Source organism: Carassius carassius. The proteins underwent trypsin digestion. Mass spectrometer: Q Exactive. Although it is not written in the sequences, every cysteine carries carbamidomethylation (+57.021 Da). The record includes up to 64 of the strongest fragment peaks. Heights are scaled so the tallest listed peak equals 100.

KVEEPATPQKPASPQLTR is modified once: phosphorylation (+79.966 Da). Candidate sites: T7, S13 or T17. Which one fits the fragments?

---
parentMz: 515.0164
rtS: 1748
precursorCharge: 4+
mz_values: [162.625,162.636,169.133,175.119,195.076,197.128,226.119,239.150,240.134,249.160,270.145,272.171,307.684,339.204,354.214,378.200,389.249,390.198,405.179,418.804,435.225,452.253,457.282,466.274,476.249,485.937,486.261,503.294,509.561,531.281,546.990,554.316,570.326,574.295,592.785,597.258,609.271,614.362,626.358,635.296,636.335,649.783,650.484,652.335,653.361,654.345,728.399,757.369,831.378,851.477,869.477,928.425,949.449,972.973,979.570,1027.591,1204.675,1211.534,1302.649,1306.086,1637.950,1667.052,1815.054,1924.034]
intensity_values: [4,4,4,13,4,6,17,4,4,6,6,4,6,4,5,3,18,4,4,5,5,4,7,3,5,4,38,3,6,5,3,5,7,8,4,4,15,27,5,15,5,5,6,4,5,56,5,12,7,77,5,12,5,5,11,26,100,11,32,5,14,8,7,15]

Compatible with y5^2+ at 307.684, y3 at 389.249 and y5 at 614.362: S13. Not compatible: T17. The signal assigned to y8 at 949.449 and y11 at 1302.649 is compatible with S13 and not with T7. The modification is assigned to S13: KVEEPATPQKPAS(+79.97)PQLTR.

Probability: 99%
Fragment matches: 175.119 y1 | 389.249 y3 | 614.362 y5 | 307.684 y5^2+ | 949.449 y8 | 1302.649 y11 | 654.345 b6 | 378.200 b7^2+ | 851.477 y8-H3PO4 | 979.570 y9-H3PO4 | 554.316 y10-H3PO4^2+ | 1204.675 y11-H3PO4 | 653.361 y12-H3PO4^2+ | 339.204 b3-H2O | 636.335 b6-H2O | 226.119 int. PQ | 270.145 int. PAT | 354.214 int. PQK